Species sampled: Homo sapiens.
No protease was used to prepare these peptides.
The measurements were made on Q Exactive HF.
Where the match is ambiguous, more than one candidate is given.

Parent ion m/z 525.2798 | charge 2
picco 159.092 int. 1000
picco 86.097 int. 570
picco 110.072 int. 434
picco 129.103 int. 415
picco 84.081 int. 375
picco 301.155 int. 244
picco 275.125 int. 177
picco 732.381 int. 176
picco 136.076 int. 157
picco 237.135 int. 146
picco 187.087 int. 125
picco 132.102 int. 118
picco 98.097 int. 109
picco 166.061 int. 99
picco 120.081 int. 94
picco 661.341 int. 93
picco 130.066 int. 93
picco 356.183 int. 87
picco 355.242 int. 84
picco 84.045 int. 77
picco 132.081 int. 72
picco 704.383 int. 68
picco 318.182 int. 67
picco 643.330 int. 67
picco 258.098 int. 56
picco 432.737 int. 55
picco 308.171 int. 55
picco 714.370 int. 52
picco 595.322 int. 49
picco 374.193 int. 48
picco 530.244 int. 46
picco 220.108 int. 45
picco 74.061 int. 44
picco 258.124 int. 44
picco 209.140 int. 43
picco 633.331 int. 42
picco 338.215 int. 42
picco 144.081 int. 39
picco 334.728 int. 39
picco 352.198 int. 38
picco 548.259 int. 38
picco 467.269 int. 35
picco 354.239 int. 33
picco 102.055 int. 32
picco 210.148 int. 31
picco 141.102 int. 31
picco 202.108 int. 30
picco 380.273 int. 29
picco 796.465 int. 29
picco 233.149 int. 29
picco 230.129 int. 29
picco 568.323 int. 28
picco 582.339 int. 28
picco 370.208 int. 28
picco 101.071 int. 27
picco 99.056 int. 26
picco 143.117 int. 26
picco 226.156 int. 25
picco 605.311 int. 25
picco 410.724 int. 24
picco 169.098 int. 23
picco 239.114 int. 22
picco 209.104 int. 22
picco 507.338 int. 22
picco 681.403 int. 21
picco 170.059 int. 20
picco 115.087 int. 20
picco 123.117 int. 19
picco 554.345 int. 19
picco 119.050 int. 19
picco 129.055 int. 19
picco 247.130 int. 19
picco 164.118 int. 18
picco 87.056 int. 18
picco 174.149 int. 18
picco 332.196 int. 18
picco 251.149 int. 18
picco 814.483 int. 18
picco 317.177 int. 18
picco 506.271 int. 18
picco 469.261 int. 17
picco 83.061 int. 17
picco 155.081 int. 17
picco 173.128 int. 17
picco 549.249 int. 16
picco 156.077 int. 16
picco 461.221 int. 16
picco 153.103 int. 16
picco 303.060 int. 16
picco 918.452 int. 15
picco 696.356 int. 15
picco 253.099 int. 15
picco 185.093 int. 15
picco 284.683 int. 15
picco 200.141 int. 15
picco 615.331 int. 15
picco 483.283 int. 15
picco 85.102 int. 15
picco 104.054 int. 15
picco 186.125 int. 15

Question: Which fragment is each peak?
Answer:
ion	m/z
immonium W	159.092
immonium L/I	86.097
immonium H	110.072
b2	275.125
b7	732.381
int. HV	237.135
y1	132.102
b6	661.341
b3-H2O	356.183
a7	704.383
y2	318.182
b6-H2O	643.330
b7-H2O	714.370
b3	374.193
b5-H2O	530.244
int. AW	258.124
int. HV-CO	209.140
b5	548.259
int. AW-CO	230.129
a2	247.130
b8	918.452

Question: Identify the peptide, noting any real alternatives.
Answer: HHVSSLAWL (99%)

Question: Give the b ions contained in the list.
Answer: b2, b3, b5, b6, b7 and b8.

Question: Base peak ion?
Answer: What appears at m/z 159.092 is immonium W, namely the immonium ion of tryptophan.

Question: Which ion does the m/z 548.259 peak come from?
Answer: For m/z 548.259, the assignment is b5: the first 5 residues (HHVSS), charge 1+.

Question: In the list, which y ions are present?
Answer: y1 and y2.